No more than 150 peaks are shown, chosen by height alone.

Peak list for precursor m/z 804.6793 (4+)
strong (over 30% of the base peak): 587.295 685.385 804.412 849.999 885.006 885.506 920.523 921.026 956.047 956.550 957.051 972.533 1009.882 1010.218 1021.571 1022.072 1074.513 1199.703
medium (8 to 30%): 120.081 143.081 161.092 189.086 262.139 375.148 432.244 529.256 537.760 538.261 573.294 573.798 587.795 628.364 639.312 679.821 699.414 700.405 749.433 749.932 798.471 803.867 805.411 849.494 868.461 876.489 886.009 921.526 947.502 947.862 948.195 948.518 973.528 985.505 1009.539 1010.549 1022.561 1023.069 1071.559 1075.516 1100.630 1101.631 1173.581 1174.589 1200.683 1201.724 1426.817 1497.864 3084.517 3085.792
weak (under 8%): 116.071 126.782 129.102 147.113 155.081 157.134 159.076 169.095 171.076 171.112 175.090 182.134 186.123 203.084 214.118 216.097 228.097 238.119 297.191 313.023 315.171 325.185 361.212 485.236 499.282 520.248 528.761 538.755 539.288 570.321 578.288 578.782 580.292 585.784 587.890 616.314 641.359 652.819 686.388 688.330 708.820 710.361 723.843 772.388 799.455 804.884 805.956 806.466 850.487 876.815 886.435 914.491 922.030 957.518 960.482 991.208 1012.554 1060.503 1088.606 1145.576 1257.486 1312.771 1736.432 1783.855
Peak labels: 129.102 (y(1)-H2O) | 143.081 (internal-AA) | 147.113 (y(1)) | 155.081 (internal-GP) | 159.076 (internal-TG) | 161.092 (a(2)) | 171.076 (b(2)-H2O) | 171.112 (internal-LG) | 175.090 (internal-MA-CO) | 186.123 (internal-NV-CO) | 189.086 (b(2)) | 203.084 (internal-MA) | 214.118 (internal-NV) | 216.097 (internal-SQ) | 228.097 (b(3)-H2O) | 262.139 (y(2)) | 375.148 (b(4)) | 432.244 (y(4)) | 528.761 (b(10)-H2O++) | 529.256 (b(10)-NH3++) | 537.760 (b(10)++) | 538.261 (b(10)++ isotope) | 578.288 (b(11)-H2O++) | 578.782 (b(11)-NH3++) | 587.295 (b(11)++) | 587.795 (b(11)++ isotope) | 628.364 (y(6)) | 652.819 (b(12)++) | 679.821 (b(13)-NH3++) | 685.385 (y(7)) | 686.388 (y(7) isotope) | 688.330 (b(13)++) | 723.843 (b(14)++) | 749.433 (y(15)++) | 749.932 (y(15)++ isotope) | 798.471 (y(8)) | 849.494 (y(17)++) | 849.999 (y(17)++ isotope) | 868.461 (y(9)-NH3) | 876.489 (y(18)-NH3++) | 885.006 (y(18)++) | 885.506 (y(18)++ isotope) | 886.009 (y(18)++ 2nd isotope) | 886.435 (b(18)-NH3++) | 920.523 (y(19)++) | 921.026 (y(19)++ isotope) | 921.526 (y(19)++ 2nd isotope) | 922.030 (y(19)++ 3rd isotope) | 947.502 (b(29)+++) | 956.047 (y(20)++) | 956.550 (y(20)++ isotope) | 957.051 (y(20)++ 2nd isotope) | 960.482 (b(9)) | 972.533 (y(10)) | 973.528 (y(10) isotope) | 1009.539 (y(30)+++) | 1009.882 (y(30)+++ isotope) | 1010.218 (y(30)+++ 2nd isotope) | 1010.549 (y(30)+++ 3rd isotope) | 1012.554 (y(21)-H2O++) | 1021.571 (y(21)++) | 1022.072 (y(21)++ isotope) | 1074.513 (b(10)) | 1075.516 (b(10) isotope) | 1100.630 (y(11)) | 1101.631 (y(11) isotope) | 1173.581 (b(11)) | 1174.589 (b(11) isotope) | 1199.703 (y(12)) | 1312.771 (y(13)) | 1426.817 (y(14)) | 1497.864 (y(15))
Candidates, best first:
1. STGETIRSQNVMAAASIANIVKSSLGPVGLDK with an M+1 precursor | highly likely, 90%
PTMs: none
From protein: T-complex protein 1 subunit alpha (TCP1, P17987)
Position in protein: 12-43
Taxon: Homo sapiens
Precursor neutral mass: 3214.688 Da (M+1 peak)

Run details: Sample origin: Homo sapiens. The proteins underwent trypsin digestion. Fragmentation technique: HCD.